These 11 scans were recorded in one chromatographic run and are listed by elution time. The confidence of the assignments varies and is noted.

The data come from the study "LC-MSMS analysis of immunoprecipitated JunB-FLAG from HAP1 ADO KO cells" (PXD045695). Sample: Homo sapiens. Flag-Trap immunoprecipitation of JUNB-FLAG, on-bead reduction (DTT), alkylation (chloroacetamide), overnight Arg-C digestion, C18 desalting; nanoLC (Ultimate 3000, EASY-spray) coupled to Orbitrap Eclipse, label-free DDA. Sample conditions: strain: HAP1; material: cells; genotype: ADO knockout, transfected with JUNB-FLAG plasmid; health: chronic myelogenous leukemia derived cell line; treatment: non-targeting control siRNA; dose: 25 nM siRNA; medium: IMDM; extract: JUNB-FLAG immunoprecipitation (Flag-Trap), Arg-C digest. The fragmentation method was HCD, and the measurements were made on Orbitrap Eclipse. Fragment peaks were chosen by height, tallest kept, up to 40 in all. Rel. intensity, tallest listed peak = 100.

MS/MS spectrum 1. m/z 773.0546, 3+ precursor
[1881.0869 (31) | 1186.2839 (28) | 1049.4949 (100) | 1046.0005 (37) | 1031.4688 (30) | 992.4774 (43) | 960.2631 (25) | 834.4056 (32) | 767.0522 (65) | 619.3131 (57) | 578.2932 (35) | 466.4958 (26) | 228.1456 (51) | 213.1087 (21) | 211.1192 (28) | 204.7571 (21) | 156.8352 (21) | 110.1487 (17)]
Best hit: ARPPSGSSKATDLGGTSQAGTSQR (90%)
PTMs: none | Neutral mass: 2316.142 Da | Order not fixed by the main ion series: A1-R2, P3-D12, G15-T16, S17-Q18, A19-R24
Peak annotations:
| m/z | ion |
|---|---|
| 211.1192 | b2-NH3+ |
| 228.1456 | b2+ |
| 578.2932 | b12++ |
| 619.3131 | y6+ |
| 767.0522 | prec-H2O+++ |
| 834.4056 | y8+ |
| 992.4774 | y10+ |
| 1049.4949 | y11+ |

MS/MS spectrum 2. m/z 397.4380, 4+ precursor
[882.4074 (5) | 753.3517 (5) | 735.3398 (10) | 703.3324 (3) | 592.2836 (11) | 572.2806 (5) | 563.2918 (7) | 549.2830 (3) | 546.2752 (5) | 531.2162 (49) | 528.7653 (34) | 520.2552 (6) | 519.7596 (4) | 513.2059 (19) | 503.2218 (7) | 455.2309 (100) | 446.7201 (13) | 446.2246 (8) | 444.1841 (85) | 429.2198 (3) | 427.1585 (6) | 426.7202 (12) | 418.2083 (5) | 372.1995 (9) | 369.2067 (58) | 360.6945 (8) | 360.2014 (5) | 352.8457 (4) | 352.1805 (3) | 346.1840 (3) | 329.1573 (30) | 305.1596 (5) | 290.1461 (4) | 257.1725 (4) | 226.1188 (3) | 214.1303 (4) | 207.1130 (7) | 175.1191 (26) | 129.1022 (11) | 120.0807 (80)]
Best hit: RGDDSFGDKYRDR (99%)
PTMs: none | Neutral mass: 1585.723 Da | Order not fixed by the main ion series: R1-G2, Y10-R11
Peak annotations:
| m/z | ion |
|---|---|
| 120.0807 | imm. F |
| 175.1191 | y1+ |
| 214.1303 | b2+ |
| 290.1461 | y2+ |
| 305.1596 | y4++ |
| 329.1573 | b3+ |
| 352.8457 | y8+++ |
| 360.2014 | y5-H2O++ |
| 360.6945 | y5-NH3++ |
| 369.2067 | y5++ |
| 418.2083 | y6-NH3++ |
| 426.7202 | y6++ |
| 427.1585 | b4-NH3+ |
| 429.2198 | y3-NH3+ |
| 444.1841 | b4+ |
| 446.2246 | y7-H2O++ |
| 446.7201 | y7-NH3++ |
| 455.2309 | y7++ |
| 503.2218 | a5+ |
| 513.2059 | b5-H2O+ |
| 519.7596 | y8-H2O++ |
| 520.2552 | y8-NH3++ |
| 528.7653 | y8++ |
| 531.2162 | b5+ |
| 563.2918 | int(DKYR) |
| 572.2806 | y9++ |
| 592.2836 | y4-NH3+ |

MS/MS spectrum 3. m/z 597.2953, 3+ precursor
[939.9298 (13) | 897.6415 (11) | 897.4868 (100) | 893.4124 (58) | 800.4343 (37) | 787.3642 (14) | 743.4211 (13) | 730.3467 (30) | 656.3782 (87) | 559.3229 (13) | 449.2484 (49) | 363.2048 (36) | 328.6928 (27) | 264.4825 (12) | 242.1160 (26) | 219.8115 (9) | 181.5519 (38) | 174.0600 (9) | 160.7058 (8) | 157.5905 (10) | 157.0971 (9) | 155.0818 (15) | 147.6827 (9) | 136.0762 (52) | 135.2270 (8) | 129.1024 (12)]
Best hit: SPKSQDSYPGSPSLSPR (90%)
PTMs: none | Neutral mass: 1788.864 Da | Order not fixed by the main ion series: S1-K3, S4-S7, S13-R17
Peak annotations:
| m/z | ion |
|---|---|
| 136.0762 | imm. Y |
| 155.0818 | int(PG) |
| 157.0971 | b3++ |
| 242.1160 | int(PGS) |
| 328.6928 | y6++ |
| 363.2048 | y7-H2O++ |
| 449.2484 | y9++ |
| 559.3229 | y5+ |
| 656.3782 | y6+ |
| 730.3467 | b7+ |
| 743.4211 | y7+ |
| 800.4343 | y8+ |
| 893.4124 | b8+ |
| 897.4868 | y9+ |

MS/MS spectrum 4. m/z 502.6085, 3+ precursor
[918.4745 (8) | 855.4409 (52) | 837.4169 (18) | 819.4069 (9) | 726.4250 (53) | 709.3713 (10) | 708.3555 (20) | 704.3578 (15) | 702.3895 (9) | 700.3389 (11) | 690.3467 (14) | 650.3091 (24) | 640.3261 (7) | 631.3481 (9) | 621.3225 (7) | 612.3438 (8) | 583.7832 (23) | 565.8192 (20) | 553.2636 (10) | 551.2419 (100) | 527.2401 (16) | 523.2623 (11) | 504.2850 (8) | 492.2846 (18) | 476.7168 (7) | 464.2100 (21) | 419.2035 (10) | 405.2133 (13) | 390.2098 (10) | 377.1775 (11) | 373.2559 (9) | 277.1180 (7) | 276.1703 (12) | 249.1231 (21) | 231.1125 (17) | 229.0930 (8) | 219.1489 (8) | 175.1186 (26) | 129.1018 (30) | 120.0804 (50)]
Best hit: EFVFKEPQQVVR (99%)
PTMs: none | Neutral mass: 1504.804 Da | Order not fixed by the main ion series: E1-F2, K5-E6, P7-Q9
Peak annotations:
| m/z | ion |
|---|---|
| 120.0804 | imm. F |
| 175.1186 | y1+ |
| 249.1231 | a2+ |
| 277.1180 | b2+ |
| 373.2559 | y3+ |
| 405.2133 | int(FKE) |
| 492.2846 | y8++ |
| 504.2850 | int(VFKE) |
| 565.8192 | y9++ |
| 612.3438 | y5-NH3+ |
| 726.4250 | y6+ |
Further peaks fit a co-eluting peptide: KSLYESFVSSSDR, charge 3, m/z 502.25; its peaks: y3+ 377.1775, y4+ 464.2100, y5+ 551.2419, b5+ 621.3225, y6+ 650.3091, b6+ 708.3555

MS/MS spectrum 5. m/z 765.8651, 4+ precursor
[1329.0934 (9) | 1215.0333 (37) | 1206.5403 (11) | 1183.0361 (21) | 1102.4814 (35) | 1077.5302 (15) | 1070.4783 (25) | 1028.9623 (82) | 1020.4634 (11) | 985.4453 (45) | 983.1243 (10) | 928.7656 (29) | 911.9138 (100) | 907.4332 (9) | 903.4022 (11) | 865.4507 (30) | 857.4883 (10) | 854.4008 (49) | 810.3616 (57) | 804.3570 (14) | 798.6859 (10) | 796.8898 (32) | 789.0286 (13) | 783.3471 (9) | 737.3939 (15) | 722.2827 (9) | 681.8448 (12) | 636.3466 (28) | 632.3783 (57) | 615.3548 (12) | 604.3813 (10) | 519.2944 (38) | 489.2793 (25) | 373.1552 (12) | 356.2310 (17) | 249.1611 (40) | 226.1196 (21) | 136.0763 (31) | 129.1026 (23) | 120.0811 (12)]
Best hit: LYKNIPQM(+15.99)SFDDTEREPDQTFSLNR (99%)
PTMs: oxidation on M8 | Neutral mass: 3059.431 Da | Order not fixed by the main ion series: K3-N4, P6-Q7, T13-E14, R15-E16, P17-D18, S22-R25
Peak annotations:
| m/z | ion |
|---|---|
| 120.0811 | imm. F |
| 136.0763 | imm. Y |
| 226.1196 | int(PQ) |
| 249.1611 | a2+ |
| 356.2310 | int(KNI) |
| 373.1552 | int(PQM(+15.99)) |
| 489.2793 | y4+ |
| 519.2944 | b4+ |
| 604.3813 | a5+ |
| 615.3548 | b5-NH3+ |
| 632.3783 | b5+ |
| 636.3466 | y5+ |
| 681.8448 | y11++ |
| 722.2827 | int(PQM(+15.99)SFD) |
| 737.3939 | y6+ |
| 796.8898 | y13++ |
| 810.3616 | y20+++ |
| 854.4008 | y14++ |
| 857.4883 | b7+ |
| 865.4507 | y7+ |
| 903.4022 | y15-NH3++ |
| 911.9138 | y15++ |
| 928.7656 | y23+++ |
| 983.1243 | y24+++ |
| 985.4453 | y16++ |
| 1020.4634 | y17-NH3++ |
| 1028.9623 | y17++ |
| 1070.4783 | y18-CH4SO++ |
| 1077.5302 | y9+ |
| 1102.4814 | y18++ |
| 1183.0361 | y20-CH4SO++ |
| 1206.5403 | y20-NH3++ |
| 1215.0333 | y20++ |

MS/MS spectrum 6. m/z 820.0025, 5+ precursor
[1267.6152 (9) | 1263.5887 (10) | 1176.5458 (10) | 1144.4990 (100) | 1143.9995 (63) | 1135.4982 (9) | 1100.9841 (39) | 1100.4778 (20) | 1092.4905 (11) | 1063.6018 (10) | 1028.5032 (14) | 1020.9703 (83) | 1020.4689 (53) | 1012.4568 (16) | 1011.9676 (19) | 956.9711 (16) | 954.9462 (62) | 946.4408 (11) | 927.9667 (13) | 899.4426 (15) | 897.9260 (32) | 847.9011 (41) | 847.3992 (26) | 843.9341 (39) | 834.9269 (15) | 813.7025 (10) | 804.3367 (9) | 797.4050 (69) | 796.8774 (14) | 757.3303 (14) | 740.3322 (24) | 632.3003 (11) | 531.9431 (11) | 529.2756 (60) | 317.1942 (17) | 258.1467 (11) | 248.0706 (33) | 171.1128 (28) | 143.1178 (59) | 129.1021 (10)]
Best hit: EYKPKPREPFDLGEPEQSNGGFPC(+57.02)TTAPKIAASSSFR (60%); or none of these (40%)
Neutral mass: 4094.976 Da
Peak annotations:
| m/z | ion |
|---|---|
| 531.9431 | y15+++ |
| 797.4050 | y15++ |
| 834.9269 | b14-H2O++ |
| 843.9341 | b14++ |
| 899.4426 | y17++ |
| 927.9667 | y18++ |
| 956.9711 | b16++ |
| 1028.5032 | y20++ |
| 1063.6018 | y10+ |

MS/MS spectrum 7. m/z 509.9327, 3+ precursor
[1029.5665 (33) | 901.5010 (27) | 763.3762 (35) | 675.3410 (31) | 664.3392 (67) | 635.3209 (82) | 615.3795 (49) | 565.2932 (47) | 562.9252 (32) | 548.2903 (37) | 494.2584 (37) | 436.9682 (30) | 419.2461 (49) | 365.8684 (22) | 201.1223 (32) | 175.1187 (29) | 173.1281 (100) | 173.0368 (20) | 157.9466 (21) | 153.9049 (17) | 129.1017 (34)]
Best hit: SIPPEGLAQSELMR (90%)
PTMs: none | Neutral mass: 1526.776 Da | Order not fixed by the main ion series: S1-I2, P3-A8, L12-M13
Peak annotations:
| m/z | ion |
|---|---|
| 173.1281 | a2+ |
| 175.1187 | y1+ |
| 201.1223 | b2+ |
| 419.2461 | y3+ |
| 494.2584 | y9-NH3++ |
| 548.2903 | y4+ |
| 635.3209 | y5+ |
| 664.3392 | y12++ |
| 763.3762 | y6+ |

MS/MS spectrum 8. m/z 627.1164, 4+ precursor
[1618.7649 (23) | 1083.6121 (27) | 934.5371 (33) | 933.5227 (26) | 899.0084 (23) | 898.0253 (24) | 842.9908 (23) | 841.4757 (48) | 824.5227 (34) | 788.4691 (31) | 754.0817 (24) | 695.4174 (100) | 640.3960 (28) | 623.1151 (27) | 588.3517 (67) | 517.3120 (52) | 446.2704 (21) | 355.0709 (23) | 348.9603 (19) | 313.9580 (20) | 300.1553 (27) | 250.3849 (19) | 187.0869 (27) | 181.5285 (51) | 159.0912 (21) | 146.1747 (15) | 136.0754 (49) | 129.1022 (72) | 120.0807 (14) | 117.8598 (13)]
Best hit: KVLADLAIYEPKTFKSLAALASR (90%)
PTMs: none | Neutral mass: 2504.436 Da | Order not fixed by the main ion series: K1-L6, Y9-E10, P11-K15, S16-L17, L20-R23
Peak annotations:
| m/z | ion |
|---|---|
| 120.0807 | imm. F |
| 136.0754 | imm. Y |
| 300.1553 | int(LAD) |
| 446.2704 | y4+ |
| 517.3120 | y5+ |
| 588.3517 | y6+ |
| 640.3960 | b6+ |
| 695.4174 | y13++ |
| 788.4691 | y8+ |
| 824.5227 | b8+ |
| 841.4757 | y15++ |
| 898.0253 | y16++ |
| 933.5227 | y17++ |

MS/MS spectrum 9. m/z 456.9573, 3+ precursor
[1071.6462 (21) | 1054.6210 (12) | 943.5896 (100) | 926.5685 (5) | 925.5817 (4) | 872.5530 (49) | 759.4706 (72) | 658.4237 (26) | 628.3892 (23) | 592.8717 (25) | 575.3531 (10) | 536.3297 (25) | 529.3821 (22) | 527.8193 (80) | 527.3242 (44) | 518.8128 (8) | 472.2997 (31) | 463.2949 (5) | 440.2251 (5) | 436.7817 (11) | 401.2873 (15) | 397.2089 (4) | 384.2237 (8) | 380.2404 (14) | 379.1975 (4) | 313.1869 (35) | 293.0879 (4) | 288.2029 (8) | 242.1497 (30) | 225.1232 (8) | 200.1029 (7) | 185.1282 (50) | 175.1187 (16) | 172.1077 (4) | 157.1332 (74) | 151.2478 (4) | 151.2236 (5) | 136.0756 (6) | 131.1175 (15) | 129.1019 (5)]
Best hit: LALQALTEKLLR (99%)
PTMs: none | Neutral mass: 1367.850 Da | Order not fixed by the main ion series: none
Peak annotations:
| m/z | ion |
|---|---|
| 157.1332 | a2+ |
| 172.1077 | int(QA-CO) |
| 175.1187 | y1+ |
| 185.1282 | b2+ |
| 200.1029 | int(QA) |
| 242.1497 | int(LQ) |
| 288.2029 | y2+ |
| 313.1869 | int(ALQ) |
| 380.2404 | y6++ |
| 384.2237 | int(ALQA) |
| 401.2873 | y3+ |
| 436.7817 | y7++ |
| 463.2949 | y8-H2O++ |
| 472.2997 | y8++ |
| 527.3242 | y9-H2O++ |
| 527.8193 | y9-NH3++ |
| 529.3821 | y4+ |
| 536.3297 | y9++ |
| 592.8717 | y10++ |
| 628.3892 | y11++ |
| 658.4237 | y5+ |
| 759.4706 | y6+ |
| 872.5530 | y7+ |
| 925.5817 | y8-H2O+ |
| 926.5685 | y8-NH3+ |
| 943.5896 | y8+ |
| 1054.6210 | y9-NH3+ |
| 1071.6462 | y9+ |

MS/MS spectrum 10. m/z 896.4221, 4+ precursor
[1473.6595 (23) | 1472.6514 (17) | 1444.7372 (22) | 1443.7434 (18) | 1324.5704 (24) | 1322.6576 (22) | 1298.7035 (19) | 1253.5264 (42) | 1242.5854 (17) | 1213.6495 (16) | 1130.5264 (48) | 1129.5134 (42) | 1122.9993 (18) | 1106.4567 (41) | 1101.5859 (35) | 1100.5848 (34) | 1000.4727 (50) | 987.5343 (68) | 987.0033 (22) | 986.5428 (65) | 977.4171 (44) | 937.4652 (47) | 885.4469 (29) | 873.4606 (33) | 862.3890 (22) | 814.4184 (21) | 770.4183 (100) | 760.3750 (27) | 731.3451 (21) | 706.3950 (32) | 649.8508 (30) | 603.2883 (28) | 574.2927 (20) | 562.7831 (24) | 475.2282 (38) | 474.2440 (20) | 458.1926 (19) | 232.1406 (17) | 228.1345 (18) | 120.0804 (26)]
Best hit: KLGATKQEEEALLSEMDVTGQAFEDMQEQNGR (90%)
PTMs: none | Neutral mass: 3581.659 Da | Order not fixed by the main ion series: K1-L12, S14-D17, T19-Q21, Q29-N30, G31-R32
Peak annotations:
| m/z | ion |
|---|---|
| 120.0804 | imm. F |
| 232.1406 | y2+ |
| 474.2440 | y4+ |
| 603.2883 | y5+ |
| 649.8508 | b12++ |
| 706.3950 | b13++ |
| 731.3451 | y6+ |
| 862.3890 | y7+ |
| 937.4652 | b17++ |
| 977.4171 | y8+ |
| 987.0033 | b18++ |
| 1106.4567 | y9+ |
| 1253.5264 | y10+ |
| 1298.7035 | b12+ |
| 1324.5704 | y11+ |

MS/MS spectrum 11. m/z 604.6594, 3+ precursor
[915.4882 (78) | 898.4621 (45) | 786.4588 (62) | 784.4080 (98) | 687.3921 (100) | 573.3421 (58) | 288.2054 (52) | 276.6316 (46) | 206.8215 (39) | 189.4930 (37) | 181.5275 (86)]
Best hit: LWAGDQILEVNGIDLR (90%)
PTMs: none | Neutral mass: 1810.956 Da | Order not fixed by the main ion series: L1-I7, G12-D14, L15-R16
Peak annotations:
| m/z | ion |
|---|---|
| 288.2054 | y2+ |
| 573.3421 | y5+ |
| 687.3921 | y6+ |
| 784.4080 | b7+ |
| 786.4588 | y7+ |
| 898.4621 | y8-NH3+ |
| 915.4882 | y8+ |